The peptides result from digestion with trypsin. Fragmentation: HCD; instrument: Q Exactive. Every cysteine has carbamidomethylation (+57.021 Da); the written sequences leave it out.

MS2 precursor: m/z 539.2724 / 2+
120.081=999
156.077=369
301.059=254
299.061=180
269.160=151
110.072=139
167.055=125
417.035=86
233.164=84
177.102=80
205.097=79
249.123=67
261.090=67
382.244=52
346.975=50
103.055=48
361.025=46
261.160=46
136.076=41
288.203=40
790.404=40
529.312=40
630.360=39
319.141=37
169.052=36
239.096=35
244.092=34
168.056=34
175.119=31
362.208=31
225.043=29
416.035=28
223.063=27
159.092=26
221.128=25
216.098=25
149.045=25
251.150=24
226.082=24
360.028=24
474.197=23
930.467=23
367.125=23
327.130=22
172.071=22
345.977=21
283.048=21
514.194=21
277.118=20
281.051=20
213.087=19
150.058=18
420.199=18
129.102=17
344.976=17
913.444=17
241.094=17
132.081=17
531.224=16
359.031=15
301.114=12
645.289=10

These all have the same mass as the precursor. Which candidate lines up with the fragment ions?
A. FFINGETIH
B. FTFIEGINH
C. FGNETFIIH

It's C: FGNETFIIH. Totals of matched b and y ions: 3 for A, 3 for B and 8 for C.

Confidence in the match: 99%
Interpreted peaks: y1 (156.077), y2 (269.160), y3 (382.244), y4 (529.312), y5 (630.360), y8 (930.467), b2 (205.097), b3 (319.141), y2-H2O (251.150), y8-NH3 (913.444), b5-H2O (531.224), a2 (177.102), internal GN (172.071), internal NE-CO (216.098), internal TF-CO (221.128), internal NE-H2O (226.082), internal FI-CO (233.164), internal NE (244.092), internal TF (249.123), internal FI (261.160), internal GNE (301.114), internal TFI (362.208), H immonium (110.072), F immonium (120.081)